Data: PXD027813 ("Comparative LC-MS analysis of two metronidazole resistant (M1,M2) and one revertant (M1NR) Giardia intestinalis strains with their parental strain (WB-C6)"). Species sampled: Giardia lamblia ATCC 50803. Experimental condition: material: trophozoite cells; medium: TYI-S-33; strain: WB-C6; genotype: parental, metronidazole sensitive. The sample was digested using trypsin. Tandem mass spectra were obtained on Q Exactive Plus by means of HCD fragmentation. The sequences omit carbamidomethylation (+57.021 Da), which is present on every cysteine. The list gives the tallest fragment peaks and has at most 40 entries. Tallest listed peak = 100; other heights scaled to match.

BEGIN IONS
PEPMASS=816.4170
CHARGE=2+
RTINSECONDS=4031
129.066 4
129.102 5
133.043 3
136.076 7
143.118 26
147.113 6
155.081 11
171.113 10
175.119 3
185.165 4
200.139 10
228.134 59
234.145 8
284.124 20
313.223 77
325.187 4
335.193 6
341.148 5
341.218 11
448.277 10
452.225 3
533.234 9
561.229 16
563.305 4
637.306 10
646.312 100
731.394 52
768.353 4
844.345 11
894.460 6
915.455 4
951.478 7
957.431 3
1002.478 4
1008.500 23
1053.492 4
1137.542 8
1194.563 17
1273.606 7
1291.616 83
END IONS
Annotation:
- y1-H2O, 129.102
- imm. Y, 136.076
- a2, 143.118
- y1, 147.113
- int PG, 155.081
- b2, 171.113
- a3, 200.139
- b3, 228.134
- y2, 234.145
- int PGE, 284.124
- a4, 313.223
- int GGIP, 325.187
- y3, 335.193
- int PGEG, 341.148
- b4, 341.218
- y4, 448.277
- int PGEGGY, 561.229
- y5, 563.305
- y13-H2O 2+, 637.306
- y13 2+, 646.312
- y7, 731.394
- y8, 894.460
- y9, 951.478
- y10, 1008.500
- y11, 1137.542
- y12, 1194.563
- y13-H2O, 1273.606
- y13, 1291.616
Candidate sequences:
- LGGIPGEGGYPADLTSK, probability 99%
Modifications: none
Theoretical neutral mass: 1630.8203 Da
Precursor error: -0.5 ppm
Backbone bonds with an ion: 14 of 16
Source protein: H(+)-transporting two-sector ATPase (GL50803_007532, A8BYU1)
Species: Giardia intestinalis
Precursor neutral mass: 1630.819 Da
Residues the ladder does not order: L1-G2, P11-A12